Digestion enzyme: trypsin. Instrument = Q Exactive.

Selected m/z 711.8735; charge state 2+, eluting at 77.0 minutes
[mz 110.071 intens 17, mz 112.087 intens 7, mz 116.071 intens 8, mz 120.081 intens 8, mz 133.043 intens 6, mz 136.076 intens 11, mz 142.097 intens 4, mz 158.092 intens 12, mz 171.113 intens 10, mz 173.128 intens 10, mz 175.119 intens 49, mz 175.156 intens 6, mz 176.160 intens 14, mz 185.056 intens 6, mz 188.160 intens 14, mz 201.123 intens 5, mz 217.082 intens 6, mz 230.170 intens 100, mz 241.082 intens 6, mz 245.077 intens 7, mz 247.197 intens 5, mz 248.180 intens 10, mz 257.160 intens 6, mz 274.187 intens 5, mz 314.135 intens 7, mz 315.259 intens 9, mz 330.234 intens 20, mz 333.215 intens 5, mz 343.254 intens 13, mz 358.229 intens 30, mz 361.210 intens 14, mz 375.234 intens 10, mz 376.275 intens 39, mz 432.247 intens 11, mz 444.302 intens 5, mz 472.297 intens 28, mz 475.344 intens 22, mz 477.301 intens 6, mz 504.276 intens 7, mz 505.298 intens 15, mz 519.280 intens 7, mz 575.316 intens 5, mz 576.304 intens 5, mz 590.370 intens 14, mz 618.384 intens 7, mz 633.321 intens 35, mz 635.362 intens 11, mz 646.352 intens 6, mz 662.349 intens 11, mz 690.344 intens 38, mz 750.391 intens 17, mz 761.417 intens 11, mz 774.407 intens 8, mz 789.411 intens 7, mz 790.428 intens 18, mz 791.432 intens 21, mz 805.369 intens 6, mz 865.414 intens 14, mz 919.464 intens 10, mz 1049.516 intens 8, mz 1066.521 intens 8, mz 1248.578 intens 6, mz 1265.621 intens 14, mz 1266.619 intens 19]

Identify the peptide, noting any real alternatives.
  [TMT6plex]-QFLGEY[Phospho]K[TMT6plex]	90%

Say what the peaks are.
mz,ion
376.275,y1
805.369,y4
358.229,b1
505.298,b2
618.384,b3
330.234,a1
477.301,a2
120.081,imm(F)
136.076,imm(Y)
230.170,intact tag

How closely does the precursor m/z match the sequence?
The m/z calculates to 711.8754, so the error is -2.6 ppm.

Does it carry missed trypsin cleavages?
The peptide contains none.

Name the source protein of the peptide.
Serine/threonine-protein kinase SMG1 (SMG1, Q96Q15), residues 3454 to 3460.

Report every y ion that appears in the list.
y1 and y4.